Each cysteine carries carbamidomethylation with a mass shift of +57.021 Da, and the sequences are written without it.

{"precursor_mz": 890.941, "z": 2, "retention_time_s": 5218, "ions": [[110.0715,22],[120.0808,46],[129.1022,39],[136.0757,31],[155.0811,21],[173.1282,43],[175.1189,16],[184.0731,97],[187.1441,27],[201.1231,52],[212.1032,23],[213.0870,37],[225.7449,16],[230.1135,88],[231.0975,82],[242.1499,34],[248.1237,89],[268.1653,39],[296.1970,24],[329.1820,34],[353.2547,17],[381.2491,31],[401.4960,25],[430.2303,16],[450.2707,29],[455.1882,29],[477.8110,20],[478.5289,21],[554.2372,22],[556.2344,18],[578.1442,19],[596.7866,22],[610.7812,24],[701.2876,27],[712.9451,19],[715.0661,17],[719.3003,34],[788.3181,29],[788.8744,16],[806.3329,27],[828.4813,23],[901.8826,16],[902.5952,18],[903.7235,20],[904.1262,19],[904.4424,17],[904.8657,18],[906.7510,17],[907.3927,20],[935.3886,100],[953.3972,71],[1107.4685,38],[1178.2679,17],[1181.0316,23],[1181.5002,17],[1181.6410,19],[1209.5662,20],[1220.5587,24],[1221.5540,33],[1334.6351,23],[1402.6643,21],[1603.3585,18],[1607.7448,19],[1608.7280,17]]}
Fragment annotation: y2 = 248.1237, y8 = 828.4813, b4 = 455.1882, b5 = 556.2344, b6 = 719.3003, b7 = 806.3329, b8 = 953.3972, b10 = 1107.4685, b10 2+ = 554.2372, b11 = 1220.5587, b11 2+ = 610.7812, y2-H2O = 230.1135, y2-NH3 = 231.0975, y4-H2O = 430.2303, b6-H2O = 701.2876, b7-H2O = 788.3181, b8-H2O = 935.3886, b13-H2O = 1402.6643, internal PG = 155.0811, internal IS-CO = 173.1282, internal IS = 201.1231, internal IQ = 242.1499, internal PGL = 268.1653, internal SIQ = 329.1820, internal PGLI = 381.2491, H immonium = 110.0715, F immonium = 120.0808, Y immonium = 136.0757, b11 13C = 1221.5540
Sequences that fit:
- TSHETYSFPGLISIQT | confident
Formula: C80H121N19O27 | Explained intensity: 59% | Bonds covered: 8 of 15 | Residues the ladder does not order: T1-E4, P9-G10, I12-I14, Q15-T16

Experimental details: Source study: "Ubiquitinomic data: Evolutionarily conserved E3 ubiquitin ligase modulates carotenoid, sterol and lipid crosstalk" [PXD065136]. Organism: Phaffia rhodozyma. Experimental condition: strain: CBS 6938; genotype: wild type; material: cells; time: 12 h culture; extract: K-ε-GG ubiquitin remnant peptide enrichment. Protease: trypsin. Fragmentation by HCD; spectra measured on Q Exactive HF-X.